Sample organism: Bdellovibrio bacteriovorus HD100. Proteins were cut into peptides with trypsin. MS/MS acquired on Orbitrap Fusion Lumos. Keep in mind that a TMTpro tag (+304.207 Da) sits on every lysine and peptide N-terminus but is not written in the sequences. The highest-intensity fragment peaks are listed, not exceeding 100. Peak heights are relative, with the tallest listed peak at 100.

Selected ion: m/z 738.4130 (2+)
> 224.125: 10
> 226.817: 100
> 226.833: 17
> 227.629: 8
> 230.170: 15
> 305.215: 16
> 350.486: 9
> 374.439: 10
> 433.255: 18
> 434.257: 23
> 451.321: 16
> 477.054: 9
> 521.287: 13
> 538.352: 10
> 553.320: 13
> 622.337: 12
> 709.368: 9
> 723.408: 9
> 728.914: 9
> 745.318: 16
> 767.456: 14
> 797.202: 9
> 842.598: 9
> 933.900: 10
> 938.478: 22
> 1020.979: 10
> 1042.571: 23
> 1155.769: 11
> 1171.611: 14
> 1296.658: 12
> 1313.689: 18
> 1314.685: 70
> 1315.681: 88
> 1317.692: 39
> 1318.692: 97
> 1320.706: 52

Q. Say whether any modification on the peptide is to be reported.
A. No, none.

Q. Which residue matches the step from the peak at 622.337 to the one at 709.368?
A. It works out to 87.031, which fits serine (S) (residue mass 87.032).

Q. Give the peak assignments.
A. b1 = 434.257, y7 = 1042.571, b6 = 938.478, y1 = 451.321, whole tag = 305.215, y4 = 767.456, b2 = 521.287, b3 = 622.337, y2 = 538.352, b4 = 709.368

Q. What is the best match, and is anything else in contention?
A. ESTSTQSK, probability 99%

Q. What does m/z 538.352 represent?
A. m/z 538.352 corresponds to y2, i.e. the last 2 residues (SK), charge 1+.

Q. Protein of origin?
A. Succinyl-diaminopimelate desuccinylase (dapE, Q6MRF8), residues 203 to 210.

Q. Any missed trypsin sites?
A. None were missed.